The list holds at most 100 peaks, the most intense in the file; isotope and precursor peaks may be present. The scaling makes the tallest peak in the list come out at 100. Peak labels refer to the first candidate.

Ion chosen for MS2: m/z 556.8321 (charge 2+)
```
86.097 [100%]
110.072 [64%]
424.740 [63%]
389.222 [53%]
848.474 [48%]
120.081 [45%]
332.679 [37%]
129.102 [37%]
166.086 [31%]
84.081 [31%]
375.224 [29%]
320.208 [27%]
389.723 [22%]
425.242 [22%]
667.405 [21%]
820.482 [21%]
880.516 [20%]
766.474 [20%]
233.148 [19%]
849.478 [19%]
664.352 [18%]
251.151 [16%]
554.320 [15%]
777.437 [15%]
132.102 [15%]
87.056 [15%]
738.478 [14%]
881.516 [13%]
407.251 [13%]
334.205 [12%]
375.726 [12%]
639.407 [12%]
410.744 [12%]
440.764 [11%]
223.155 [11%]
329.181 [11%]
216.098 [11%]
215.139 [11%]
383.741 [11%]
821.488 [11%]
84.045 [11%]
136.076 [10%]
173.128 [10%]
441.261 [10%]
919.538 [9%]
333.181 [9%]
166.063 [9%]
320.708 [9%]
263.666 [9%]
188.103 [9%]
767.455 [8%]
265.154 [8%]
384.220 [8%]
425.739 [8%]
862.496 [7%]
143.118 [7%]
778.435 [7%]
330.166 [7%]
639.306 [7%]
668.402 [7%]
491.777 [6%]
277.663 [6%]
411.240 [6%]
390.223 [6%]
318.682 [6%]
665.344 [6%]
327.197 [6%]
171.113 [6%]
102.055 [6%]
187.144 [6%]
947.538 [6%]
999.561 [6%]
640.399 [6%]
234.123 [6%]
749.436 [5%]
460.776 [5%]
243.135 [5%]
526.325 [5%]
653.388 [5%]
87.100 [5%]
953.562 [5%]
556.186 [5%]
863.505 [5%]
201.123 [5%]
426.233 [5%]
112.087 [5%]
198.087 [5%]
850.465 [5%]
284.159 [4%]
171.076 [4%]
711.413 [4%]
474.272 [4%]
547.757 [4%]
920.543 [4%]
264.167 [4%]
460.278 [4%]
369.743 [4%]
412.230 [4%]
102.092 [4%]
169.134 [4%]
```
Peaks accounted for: 132.102 (y1+ +L); 233.148 (y2+ +T); 999.561 (y8+); 251.151 (b2+ +IH); 407.251 (b3+ +R); 554.320 (b4+ +F); 277.663 (b4++); 667.405 (b5+ +I); 334.205 (b5++); 766.474 (b6+ +V); 383.741 (b6++); 880.516 (b7+ +N); 440.764 (b7++); 215.139 (y2-H2O+); 329.181 (y3-H2O+); 330.166 (y3-NH3+); 491.777 (y8-NH3++); 749.436 (b6-NH3+); 375.224 (b6-NH3++); 862.496 (b7-H2O+); 223.155 (a2+); 526.325 (a4+); 639.407 (a5+); 738.478 (a6+); 474.272 (int FIVN); 86.097 (immonium L/I); 87.056 (immonium N); 110.072 (immonium H); 112.087 (immonium R-NH3); 120.081 (immonium F); 87.100 (immonium L/I iso1); 375.726 (b6-NH3++ iso1); 863.505 (b7-H2O+ iso1); 881.516 (b7+ iso1)
Interpretation: IHRFIVNTL
Estimated confidence: firm
PTMs: none; Elemental formula: C52H85N15O12; Precursor mass error: -0.5 ppm; Backbone bonds with an ion: 8 of 8; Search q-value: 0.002; Organism: Homo sapiens; Measured neutral mass: 1111.650 Da

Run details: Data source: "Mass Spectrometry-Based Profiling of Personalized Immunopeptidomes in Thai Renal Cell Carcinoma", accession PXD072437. Source species: Homo sapiens. Conditions of this sample: material: kidney tumour tissue; clinical group: renal cell carcinoma; extract: HLA class I immunopeptides (W6/32 immunoprecipitation); fraction: 4. No protease was used to prepare these peptides. Tandem mass spectra were obtained on Q Exactive HF.